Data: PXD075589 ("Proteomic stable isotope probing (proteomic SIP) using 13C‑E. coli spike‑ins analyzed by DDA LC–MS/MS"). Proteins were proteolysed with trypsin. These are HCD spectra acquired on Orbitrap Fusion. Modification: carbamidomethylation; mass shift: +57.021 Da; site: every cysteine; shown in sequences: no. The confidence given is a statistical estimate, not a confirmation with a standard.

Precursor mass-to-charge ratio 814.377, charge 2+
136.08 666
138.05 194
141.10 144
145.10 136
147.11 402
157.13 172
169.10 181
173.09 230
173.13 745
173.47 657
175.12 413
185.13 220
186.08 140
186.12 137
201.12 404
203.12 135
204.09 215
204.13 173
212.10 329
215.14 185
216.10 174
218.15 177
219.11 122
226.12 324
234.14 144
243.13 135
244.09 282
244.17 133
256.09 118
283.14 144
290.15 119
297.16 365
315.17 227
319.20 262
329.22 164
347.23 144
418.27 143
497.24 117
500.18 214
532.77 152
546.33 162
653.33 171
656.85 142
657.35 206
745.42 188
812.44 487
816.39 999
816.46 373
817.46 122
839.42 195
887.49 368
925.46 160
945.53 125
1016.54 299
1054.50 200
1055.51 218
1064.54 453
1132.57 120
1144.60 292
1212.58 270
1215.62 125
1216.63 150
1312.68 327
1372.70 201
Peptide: ATDQSAEDTYQALSK
ID confidence: almost certain
Modified residues: none
Formula: C67H106N18O29
Calculated monoisotopic mass: 1626.7373 Da
Backbone bonds with an ion: 9 of 14
Labelled peaks: 136.08 Imm-Y, 145.10 a2, 147.11 y1, 173.09 b2, 234.14 y2, 329.22 y3-H2O, 347.23 y3, 418.27 y4, 546.33 y5, 925.46 y8, 1054.50 y9, 1055.51 y9 isotope, 1212.58 y11